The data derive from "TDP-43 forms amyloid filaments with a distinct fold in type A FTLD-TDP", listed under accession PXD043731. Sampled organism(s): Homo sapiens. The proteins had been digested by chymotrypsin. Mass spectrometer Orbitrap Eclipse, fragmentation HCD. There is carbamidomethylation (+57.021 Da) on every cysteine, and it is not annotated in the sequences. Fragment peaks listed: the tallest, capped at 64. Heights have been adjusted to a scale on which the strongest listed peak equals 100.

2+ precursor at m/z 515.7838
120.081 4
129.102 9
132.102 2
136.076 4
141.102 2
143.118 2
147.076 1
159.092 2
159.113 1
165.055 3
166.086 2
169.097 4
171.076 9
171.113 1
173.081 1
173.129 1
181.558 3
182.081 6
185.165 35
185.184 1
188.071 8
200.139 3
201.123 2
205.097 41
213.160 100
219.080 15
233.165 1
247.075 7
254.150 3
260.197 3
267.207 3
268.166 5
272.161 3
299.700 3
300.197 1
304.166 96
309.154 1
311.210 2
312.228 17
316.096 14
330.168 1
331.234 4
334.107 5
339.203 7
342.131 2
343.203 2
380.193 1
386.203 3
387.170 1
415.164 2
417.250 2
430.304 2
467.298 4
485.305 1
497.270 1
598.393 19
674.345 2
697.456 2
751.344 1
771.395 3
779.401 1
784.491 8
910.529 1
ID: DMSVPAVAKL (confidence 99%)
Modified residues: none
Calculated monoisotopic mass: 1029.5529 Da
Bonds covered: 7 of 9
Source protein: Lon protease homolog 2, peroxisomal (LONP2, Q86WA8)
Protein positions: 162-171
Residues the ladder does not order: D1-M2, P5-A6
Explained peaks: 132.102 is y1+; 219.080 is a2+; 247.075 is b2+; 260.197 is y2+; 299.700 is y6++; 316.096 is b3-H2O+; 331.234 is y3+; 334.107 is b3+; 415.164 is b4-H2O+; 430.304 is y4+; 598.393 is y6+; 697.456 is y7+; 784.491 is y8+